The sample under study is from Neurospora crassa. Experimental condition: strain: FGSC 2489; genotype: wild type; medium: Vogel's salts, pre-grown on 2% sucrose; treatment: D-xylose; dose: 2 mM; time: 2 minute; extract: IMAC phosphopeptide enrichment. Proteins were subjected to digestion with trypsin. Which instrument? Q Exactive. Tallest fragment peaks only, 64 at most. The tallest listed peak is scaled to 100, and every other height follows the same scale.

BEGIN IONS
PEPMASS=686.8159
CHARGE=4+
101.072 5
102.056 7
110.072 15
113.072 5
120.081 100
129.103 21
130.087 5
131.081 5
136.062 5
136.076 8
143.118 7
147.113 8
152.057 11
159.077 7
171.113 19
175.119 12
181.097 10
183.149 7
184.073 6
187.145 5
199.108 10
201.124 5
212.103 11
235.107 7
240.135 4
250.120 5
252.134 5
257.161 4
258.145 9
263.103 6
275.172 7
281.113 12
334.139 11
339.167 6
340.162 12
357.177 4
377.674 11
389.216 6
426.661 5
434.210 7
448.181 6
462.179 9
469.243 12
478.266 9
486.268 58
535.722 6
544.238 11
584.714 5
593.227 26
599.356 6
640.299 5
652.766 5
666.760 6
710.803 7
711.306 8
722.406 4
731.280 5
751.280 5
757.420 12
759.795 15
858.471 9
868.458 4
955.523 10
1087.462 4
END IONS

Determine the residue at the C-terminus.
K, that is, lysine.

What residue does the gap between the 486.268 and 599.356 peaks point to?
Between the peaks lies a gap of 113.088, matching leucine or isoleucine (L/I), for which the residue mass is 113.084.

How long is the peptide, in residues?
Number of residues: 24.

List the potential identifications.
NYRHS(ph)NAFDFEGLGTPTASLPNQK (confidence 99%)

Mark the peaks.
147.113 (y1); 275.172 (y2); 389.216 (y3); 486.268 (y4); 599.356 (y5); 757.420 (y7); 858.471 (y8); 955.523 (y9); 478.266 (y9(2+)); 434.210 (b3); 426.661 (b6(2+)); 462.179 (b7(2+)); 535.722 (b8(2+)); 593.227 (b9(2+)); 666.760 (b10(2+)); 731.280 (b11(2+)); 759.795 (b12(2+)); 129.103 (y1-H2O); 130.087 (y1-NH3); 257.161 (y2-H2O); 258.145 (y2-NH3); 469.243 (y4-NH3); 640.299 (b5-H3PO4); 377.674 (b6-H3PO4(2+)); 1087.462 (b9-H3PO4); 544.238 (b9-H3PO4(2+)); 584.714 (b9-NH3(2+)); 710.803 (b12-H3PO4(2+)); 751.280 (b12-NH3(2+)); 250.120 (a2); 131.081 (GT-CO internal); 143.118 (GL-CO internal); 159.077 (GT internal); 171.113 (GL internal); 181.097 (TP-H2O internal); 199.108 (TP internal); 201.124 (SL internal); 212.103 (PN internal); 235.107 (FD-CO internal); 263.103 (FD internal); 334.139 (AFD internal); 340.162 (PNQ internal); 357.177 (EGLG internal); 448.181 (NAFD internal); 101.072 (immonium Q); 102.056 (immonium E); 110.072 (immonium H); 120.081 (immonium F); 136.076 (immonium Y); 711.306 (b12-H3PO4(2+)+i)

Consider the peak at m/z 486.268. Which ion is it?
It is y4 at m/z 486.268: the last 4 residues (PNQK), charge 1+.

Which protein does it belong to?
Cell polarity protein (NCU00622, Q7SI30), residues 1432 to 1455.

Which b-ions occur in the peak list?
b3, b6, b7, b8, b9, b10, b11 and b12.